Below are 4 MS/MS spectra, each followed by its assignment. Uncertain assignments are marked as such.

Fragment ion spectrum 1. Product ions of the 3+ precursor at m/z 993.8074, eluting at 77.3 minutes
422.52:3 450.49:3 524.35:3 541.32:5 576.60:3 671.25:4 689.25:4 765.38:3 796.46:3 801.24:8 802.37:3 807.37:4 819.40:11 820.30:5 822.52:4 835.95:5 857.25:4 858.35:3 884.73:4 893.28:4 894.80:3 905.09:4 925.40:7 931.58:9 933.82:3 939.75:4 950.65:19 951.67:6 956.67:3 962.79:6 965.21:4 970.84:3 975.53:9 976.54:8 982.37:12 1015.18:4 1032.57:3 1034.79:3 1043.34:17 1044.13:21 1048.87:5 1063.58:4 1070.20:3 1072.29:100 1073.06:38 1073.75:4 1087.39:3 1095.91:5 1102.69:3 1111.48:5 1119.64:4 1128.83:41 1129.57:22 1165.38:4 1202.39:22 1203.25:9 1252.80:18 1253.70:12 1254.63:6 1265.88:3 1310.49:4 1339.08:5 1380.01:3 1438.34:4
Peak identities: y16 2+ (950.65), y17 2+ (1015.18), y19 2+ (1072.29), y20 2+ (1128.83), y21 2+ (1202.39), y22 2+ (1252.80), y25 3+ (931.58), y14 2+ or b8-H2O (819.40), y18 2+ or b20-H2O 2+ (1043.34)
Shortlist:
#1 STN[+0.9840]GDTFLGGEDFDNALVTFLANEFKR (confidence 0.50)
#2 STNGDTFLGGEDFDNALVTFLAN[+0.9840]EFKR (confidence 0.20)
#3 STNGDTFLGGEDFDN[+0.9840]ALVTFLANEFKR (confidence 0.10)
#4 other (confidence 0.20)
Positional isomers that this scan does not fully resolve.

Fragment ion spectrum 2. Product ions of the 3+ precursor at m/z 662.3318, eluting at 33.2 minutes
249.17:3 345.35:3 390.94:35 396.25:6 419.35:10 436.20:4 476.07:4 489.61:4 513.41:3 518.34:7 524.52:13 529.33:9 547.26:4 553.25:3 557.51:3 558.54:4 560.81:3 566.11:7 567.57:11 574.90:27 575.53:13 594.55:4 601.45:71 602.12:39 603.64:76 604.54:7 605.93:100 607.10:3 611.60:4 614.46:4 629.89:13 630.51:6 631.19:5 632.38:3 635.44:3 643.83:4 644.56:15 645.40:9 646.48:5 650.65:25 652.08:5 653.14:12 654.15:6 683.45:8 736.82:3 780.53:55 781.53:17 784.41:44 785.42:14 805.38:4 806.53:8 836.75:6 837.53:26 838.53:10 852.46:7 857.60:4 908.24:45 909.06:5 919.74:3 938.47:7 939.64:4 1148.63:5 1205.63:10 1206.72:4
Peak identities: y5 (513.41), y7 (683.45), y8 (780.53), y8 2+ (390.94), y9 (837.53), y9 2+ (419.35), y10 2+ (476.07), y11 2+ (524.52), y13 2+ (601.45), y19 2+ (908.24), y19 3+ (605.93), b5 2+ (249.17), b8 (784.41), b10 (938.47), b11 2+ (518.34), b12 (1148.63), b12 2+ (574.90), b13 (1205.63), b13 2+ (603.64), b14 2+ (652.08), b19 2+ (857.60), y8 isotope (781.53), y9 isotope (838.53), b10 isotope (939.64), b13 isotope (1206.72)
Shortlist:
#1 GLP[+15.9949]GRDGDPGPIGPP[+15.9949]GPSGPR (confidence 0.60)
#2 other (confidence 0.40)

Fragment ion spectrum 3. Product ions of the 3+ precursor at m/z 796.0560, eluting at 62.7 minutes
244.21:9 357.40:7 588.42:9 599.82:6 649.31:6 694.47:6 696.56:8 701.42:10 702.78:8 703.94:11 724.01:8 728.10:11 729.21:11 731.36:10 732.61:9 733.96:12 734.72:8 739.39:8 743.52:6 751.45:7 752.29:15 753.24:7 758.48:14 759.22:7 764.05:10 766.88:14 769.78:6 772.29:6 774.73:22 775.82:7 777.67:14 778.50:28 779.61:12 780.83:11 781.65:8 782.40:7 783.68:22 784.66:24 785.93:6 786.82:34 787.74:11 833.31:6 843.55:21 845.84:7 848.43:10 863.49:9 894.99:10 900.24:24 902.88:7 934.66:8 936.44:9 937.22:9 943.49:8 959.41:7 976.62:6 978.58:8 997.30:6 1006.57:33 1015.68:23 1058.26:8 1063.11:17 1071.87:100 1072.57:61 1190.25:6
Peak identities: y2 (244.21), y3 (357.40), y6 (588.42), y7 (701.42), y8 (848.43), y9 (976.62), b12 2+ (649.31), b14 2+ (769.78), b15 2+ (843.55), b16 2+ (900.24), b17 2+ (943.49), b19 2+ (1015.68), b20 2+ (1071.87), b7-H2O (731.36), b17-H2O 2+ (934.66), b19-H2O 2+ (1006.57), b20-H2O 2+ (1063.11)
Shortlist:
#1 VAM[+31.9898]QDATAQM[+15.9949]AMLQFISSGLPK (confidence 0.20)
#2 VAM[+31.9898]QDATAQMAM[+15.9949]LQFISSGLPK (confidence 0.15)
#3 other (confidence 0.65)
Positional isomers that this scan does not fully resolve.

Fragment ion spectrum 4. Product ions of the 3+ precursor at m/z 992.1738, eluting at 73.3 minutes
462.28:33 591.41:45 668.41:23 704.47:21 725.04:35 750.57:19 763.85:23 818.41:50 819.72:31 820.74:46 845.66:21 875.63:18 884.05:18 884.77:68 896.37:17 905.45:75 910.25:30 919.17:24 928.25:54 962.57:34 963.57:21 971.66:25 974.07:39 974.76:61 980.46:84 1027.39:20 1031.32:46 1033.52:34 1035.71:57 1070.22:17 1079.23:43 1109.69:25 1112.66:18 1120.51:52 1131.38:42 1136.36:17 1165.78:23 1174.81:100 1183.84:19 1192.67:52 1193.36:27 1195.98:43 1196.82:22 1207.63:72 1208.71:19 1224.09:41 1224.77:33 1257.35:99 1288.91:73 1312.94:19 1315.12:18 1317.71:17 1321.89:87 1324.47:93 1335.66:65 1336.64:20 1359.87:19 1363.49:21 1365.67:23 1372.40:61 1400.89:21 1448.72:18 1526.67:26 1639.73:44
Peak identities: y4 (462.28), y5 (591.41), y6 (704.47), y7 (818.41), y8 (905.45), y9 (1033.52), y10 (1120.51), y11 (1207.63), y13 (1335.66), y13 2+ (668.41), y14 (1448.72), y14 2+ (725.04), y16 2+ (845.66), y17 2+ (910.25), y18 2+ (974.76), y19 2+ (1031.32), y21 2+ (1131.38), y22 2+ (1174.81), y23 2+ (1224.09), y24 2+ (1288.91), y25 2+ (1324.47), y26 2+ (1359.87), b16 (1526.67), b16 2+ (763.85), b17 2+ (820.74), b19 2+ (884.77), b20 2+ (928.25), b21 2+ (971.66), b22 2+ (1035.71), b23 2+ (1079.23), b24 2+ (1136.36), b25 2+ (1192.67), b26 2+ (1257.35), b27 2+ (1321.89), b28 2+ (1372.40), b29 2+ (1400.89), y13-H2O (1317.71), y22-H2O 2+ (1165.78), b11-H2O (896.37), b19-H2O 2+ (875.63), b20-H2O 2+ (919.17), b23-H2O 2+ (1070.22), b25-H2O 2+ (1183.84), y11 isotope (1208.71), y13 isotope (1336.64)
Shortlist:
#1 AAGGAAEVSSILEEKILGASSQSNLEETGR (confidence 0.99)
Intensity explained: 77%
Order taken from the database: A1-G4, S10-I11, K15-I16, G18-A19

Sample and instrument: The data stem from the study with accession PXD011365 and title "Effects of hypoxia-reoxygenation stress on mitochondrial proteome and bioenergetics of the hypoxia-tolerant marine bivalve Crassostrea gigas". Organism: Magallana gigas. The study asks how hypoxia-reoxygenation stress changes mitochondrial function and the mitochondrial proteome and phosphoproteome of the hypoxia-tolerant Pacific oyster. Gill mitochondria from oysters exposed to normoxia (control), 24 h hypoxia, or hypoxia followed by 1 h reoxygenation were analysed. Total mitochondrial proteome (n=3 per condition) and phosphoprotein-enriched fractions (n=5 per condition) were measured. For digestion, trypsin was used. Note that fragmentation was by CID. Expect fragment mass errors of up to 0.5 m/z.